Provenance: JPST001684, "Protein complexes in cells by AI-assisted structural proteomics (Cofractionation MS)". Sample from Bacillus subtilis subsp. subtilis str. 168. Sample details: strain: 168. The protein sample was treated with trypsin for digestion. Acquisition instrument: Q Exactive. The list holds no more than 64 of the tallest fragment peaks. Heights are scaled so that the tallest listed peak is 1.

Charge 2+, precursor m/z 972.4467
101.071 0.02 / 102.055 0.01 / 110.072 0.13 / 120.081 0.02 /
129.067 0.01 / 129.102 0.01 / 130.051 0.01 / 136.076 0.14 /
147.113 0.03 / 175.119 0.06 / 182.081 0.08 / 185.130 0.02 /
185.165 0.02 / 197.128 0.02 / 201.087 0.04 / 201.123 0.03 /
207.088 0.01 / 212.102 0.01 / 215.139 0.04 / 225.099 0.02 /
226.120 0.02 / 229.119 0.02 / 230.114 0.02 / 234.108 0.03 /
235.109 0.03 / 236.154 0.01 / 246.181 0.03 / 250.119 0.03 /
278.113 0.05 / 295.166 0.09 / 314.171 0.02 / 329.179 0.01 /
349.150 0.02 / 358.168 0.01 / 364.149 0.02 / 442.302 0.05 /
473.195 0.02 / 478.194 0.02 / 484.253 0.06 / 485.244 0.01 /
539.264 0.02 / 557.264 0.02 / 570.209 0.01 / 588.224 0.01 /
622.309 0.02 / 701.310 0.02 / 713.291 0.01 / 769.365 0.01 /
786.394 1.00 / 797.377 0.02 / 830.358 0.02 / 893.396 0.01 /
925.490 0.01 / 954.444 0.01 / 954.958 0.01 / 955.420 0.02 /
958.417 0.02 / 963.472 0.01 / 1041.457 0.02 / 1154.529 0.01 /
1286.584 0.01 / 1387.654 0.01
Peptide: AGQTDDLEQTINYAELY
Reliability: 98%
PTMs: none; Precursor mass error: -0.4 ppm; Backbone bonds with an ion: 10 of 16; Source protein: Dihydroneopterin aldolase (folB, P28823); Location: 41-57; Protein's organism: Bacillus subtilis; Precursor neutral mass: 1942.879 Da; Cleavage: one end was not made by the enzyme; Residues whose order the peaks leave open: A1-G2, Q3-T4, T10-N12, Y13-E15
Fragment annotation:
101.071 0.02 a2 / 102.055 0.01 immonium E / 110.072 0.13 n/a / 120.081 0.02 n/a /
129.067 0.01 b2 / 129.102 0.01 n/a / 130.051 0.01 n/a / 136.076 0.14 immonium Y /
147.113 0.03 n/a / 175.119 0.06 n/a / 182.081 0.08 y1 / 185.130 0.02 n/a /
185.165 0.02 n/a / 197.128 0.02 n/a / 201.087 0.04 n/a / 201.123 0.03 n/a /
207.088 0.01 n/a / 212.102 0.01 n/a / 215.139 0.04 n/a / 225.099 0.02 n/a /
226.120 0.02 n/a / 229.119 0.02 n/a / 230.114 0.02 n/a / 234.108 0.03 n/a /
235.109 0.03 n/a / 236.154 0.01 n/a / 246.181 0.03 n/a / 250.119 0.03 n/a /
278.113 0.05 n/a / 295.166 0.09 y2 / 314.171 0.02 n/a / 329.179 0.01 n/a /
349.150 0.02 n/a / 358.168 0.01 b4 / 364.149 0.02 n/a / 442.302 0.05 n/a /
473.195 0.02 b5 / 478.194 0.02 n/a / 484.253 0.06 n/a / 485.244 0.01 n/a /
539.264 0.02 n/a / 557.264 0.02 n/a / 570.209 0.01 b6-18 / 588.224 0.01 b6 /
622.309 0.02 n/a / 701.310 0.02 b7 / 713.291 0.01 n/a / 769.365 0.01 n/a /
786.394 1.00 n/a / 797.377 0.02 n/a / 830.358 0.02 b8 / 893.396 0.01 n/a /
925.490 0.01 n/a / 954.444 0.01 n/a / 954.958 0.01 n/a / 955.420 0.02 n/a /
958.417 0.02 b9 / 963.472 0.01 n/a / 1041.457 0.02 b10-18 / 1154.529 0.01 b11-18 /
1286.584 0.01 b12 / 1387.654 0.01 n/a